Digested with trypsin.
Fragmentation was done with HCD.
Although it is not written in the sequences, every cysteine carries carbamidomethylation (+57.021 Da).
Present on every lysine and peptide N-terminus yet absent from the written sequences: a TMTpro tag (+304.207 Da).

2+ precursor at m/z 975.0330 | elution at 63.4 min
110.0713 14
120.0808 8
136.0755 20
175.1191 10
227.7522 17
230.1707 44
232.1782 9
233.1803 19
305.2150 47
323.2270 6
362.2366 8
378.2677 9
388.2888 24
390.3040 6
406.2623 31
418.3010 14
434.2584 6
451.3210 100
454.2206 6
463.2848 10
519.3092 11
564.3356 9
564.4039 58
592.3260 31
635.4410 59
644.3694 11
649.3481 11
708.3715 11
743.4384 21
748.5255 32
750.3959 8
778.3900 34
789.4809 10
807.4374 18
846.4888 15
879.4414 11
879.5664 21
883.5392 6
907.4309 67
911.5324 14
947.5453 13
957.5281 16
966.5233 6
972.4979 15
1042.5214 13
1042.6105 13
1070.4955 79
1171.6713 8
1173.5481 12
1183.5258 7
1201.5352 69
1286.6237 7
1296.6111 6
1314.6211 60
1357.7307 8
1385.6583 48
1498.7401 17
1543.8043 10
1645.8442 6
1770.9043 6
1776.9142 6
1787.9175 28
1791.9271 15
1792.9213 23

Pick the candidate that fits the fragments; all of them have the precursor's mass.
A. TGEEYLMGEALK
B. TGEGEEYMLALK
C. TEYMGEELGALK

B
Matched b and y ion counts: 11 for A, 19 for B and 8 for C.

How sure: 0.99
Matched peaks:
immonium Y 136.0755
tag ion 305.2150
a1 378.2677
b1 406.2623
y1 451.3210
b2 463.2848
a3 564.3356
y2 564.4039
b3 592.3260
y3 635.4410
b4 649.3481
y4 748.5255
a5 750.3959
b5 778.3900
a6 879.4414
y5 879.5664
b6 907.4309
precursor-NH3^2 966.5233
b7 1070.4955
y7 1171.6713
a8 1173.5481
b8-H2O 1183.5258
b8 1201.5352
a9 1286.6237
b9-H2O 1296.6111
b9 1314.6211
y9 1357.7307
b10 1385.6583
b11 1498.7401
y11 1543.8043